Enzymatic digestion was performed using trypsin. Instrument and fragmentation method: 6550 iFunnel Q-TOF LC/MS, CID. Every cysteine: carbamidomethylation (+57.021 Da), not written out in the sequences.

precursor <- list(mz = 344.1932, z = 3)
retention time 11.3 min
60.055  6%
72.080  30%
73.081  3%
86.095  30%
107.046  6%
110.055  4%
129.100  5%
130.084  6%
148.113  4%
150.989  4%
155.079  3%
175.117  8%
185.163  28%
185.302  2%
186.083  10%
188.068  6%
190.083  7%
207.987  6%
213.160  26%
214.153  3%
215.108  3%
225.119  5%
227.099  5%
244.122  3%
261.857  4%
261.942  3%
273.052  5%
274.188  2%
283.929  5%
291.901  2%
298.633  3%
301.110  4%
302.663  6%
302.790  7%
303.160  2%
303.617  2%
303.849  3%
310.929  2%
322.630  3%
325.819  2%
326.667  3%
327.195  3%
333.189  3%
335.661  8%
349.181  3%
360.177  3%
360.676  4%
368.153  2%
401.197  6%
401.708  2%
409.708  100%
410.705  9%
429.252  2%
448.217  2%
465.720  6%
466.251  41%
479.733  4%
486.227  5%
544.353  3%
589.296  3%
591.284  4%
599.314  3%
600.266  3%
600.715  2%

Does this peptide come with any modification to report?
Nope.

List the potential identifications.
VIVDRDTGR, 99%

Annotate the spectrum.
m/z 72.080: Imm-V
m/z 86.095: Imm-L/I
m/z 175.117: y(1)
m/z 185.163: a(2)
m/z 213.160: b(2)
m/z 302.663: y(5)²⁺
m/z 333.189: y(3)
m/z 360.177: y(6)²⁺
m/z 401.197: y(7)-NH3²⁺
m/z 409.708: y(7)²⁺
m/z 448.217: y(4)
m/z 466.251: y(8)²⁺